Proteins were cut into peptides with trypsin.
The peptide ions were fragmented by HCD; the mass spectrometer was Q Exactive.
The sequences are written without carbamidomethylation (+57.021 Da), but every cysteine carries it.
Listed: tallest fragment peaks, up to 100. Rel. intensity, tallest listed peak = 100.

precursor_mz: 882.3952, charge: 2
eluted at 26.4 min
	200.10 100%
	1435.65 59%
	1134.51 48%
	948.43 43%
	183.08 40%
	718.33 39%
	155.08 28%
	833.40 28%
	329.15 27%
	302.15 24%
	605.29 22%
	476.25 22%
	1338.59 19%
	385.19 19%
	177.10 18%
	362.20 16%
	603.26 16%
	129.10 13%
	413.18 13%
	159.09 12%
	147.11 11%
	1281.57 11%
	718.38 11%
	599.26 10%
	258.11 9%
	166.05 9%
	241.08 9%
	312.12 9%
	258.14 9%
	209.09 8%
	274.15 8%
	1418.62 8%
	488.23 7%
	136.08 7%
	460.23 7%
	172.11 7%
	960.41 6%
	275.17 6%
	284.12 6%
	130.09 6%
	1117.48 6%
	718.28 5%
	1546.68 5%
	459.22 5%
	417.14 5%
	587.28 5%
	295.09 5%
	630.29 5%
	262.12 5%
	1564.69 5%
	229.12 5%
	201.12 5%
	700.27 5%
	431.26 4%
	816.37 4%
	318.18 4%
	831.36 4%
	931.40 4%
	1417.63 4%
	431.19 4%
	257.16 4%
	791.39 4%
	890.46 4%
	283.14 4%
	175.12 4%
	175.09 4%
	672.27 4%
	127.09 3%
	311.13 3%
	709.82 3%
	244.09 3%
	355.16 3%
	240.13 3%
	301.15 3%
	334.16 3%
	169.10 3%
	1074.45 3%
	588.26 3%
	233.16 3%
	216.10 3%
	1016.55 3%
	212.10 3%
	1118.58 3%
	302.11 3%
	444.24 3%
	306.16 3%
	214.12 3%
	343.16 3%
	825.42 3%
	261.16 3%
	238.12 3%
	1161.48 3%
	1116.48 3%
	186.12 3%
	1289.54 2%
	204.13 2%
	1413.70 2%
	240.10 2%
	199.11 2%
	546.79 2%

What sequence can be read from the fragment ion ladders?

Precursor (2+) at m/z 882.3952: neutral mass 1762.776 Da.

y series, read from the C-terminus, starting from water plus a proton (19.018):
y1 147.11: +128.09 = K
y2 275.17: +128.06 = Q
y3 362.20: +87.03 = S
y4 476.25: +114.05 = N
y5 605.29: +129.04 = E
y6 718.38: +113.09 = L/I
y7 833.40: +115.02 = D
y8 948.43: +115.03 = D
y9 1134.51: +186.08 = W
y10 1281.57: +147.06 = F
y11 1338.59: +57.02 = G
y12 1435.65: +97.06 = P
y13 1564.69: +129.04 = E
Whole peptide (MH+) minus the last y ion: 199.09 = a gap that may be A + Q (this step gives no order)

b series, N-terminal residue first, counted from a proton (1.007):
b2 200.10: +199.09 = a gap that may be A + Q (this step gives no order)
b3 329.15: +129.05 = E
b 630.29: +301.14 = an unread stretch
b 816.37: +186.08 = W
b 931.40: +115.03 = D

Together the steps give [199.09 Da]EPGFWDDLENSQK, with each open stretch written as its mass. I and L are not distinguished.

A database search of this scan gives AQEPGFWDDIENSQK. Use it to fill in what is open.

The gap of 199.09 is AQ, calculated 199.096.
Total: 1762.780 Da calculated, 1762.776 Da from the precursor.

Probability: 0.99
Peaks accounted for: {"b2": 200.10, "y12": 1435.65, "y9": 1134.51, "y8": 948.43, "b2-NH3": 183.08, "y12(2+)": 718.33, "int PG": 155.08, "y7": 833.40, "b3": 329.15, "int PGF": 302.15, "y5": 605.29, "y4": 476.25, "y11": 1338.59, "y3": 362.20, "int PGFWD": 603.26, "y1-H2O": 129.10, "immonium W": 159.09, "y1": 147.11, "y10": 1281.57, "y6": 718.38, "int QE": 258.11, "b3-NH3": 312.12, "y2-NH3": 258.14, "y12-NH3": 1418.62, "int PGFW": 488.23, "a2": 172.11, "y2": 275.17, "int EPG": 284.12, "y1-NH3": 130.09, "y9-NH3": 1117.48, "int PGFWDD": 718.28, "y13-H2O": 1546.68, "y4-NH3": 459.22, "int WDD": 417.14, "y5-H2O": 587.28, "b6": 630.29, "y13": 1564.69, "int DI": 229.12, "int DI-CO": 201.12, "b7": 816.37, "b8": 931.40, "y12-H2O": 1417.63, "int EPGF": 431.19, "y2-H2O": 257.16, "int PG-CO": 127.09, "b3-H2O": 311.13, "y12-NH3(2+)": 709.82, "int EN": 244.09, "int QEP": 355.16, "a3": 301.15, "int FW": 334.16, "y5-NH3": 588.26, "int SQ": 216.10, "int WD": 302.11, "int FW-CO": 306.16, "y9-H2O": 1116.48, "int QE-H2O": 240.10}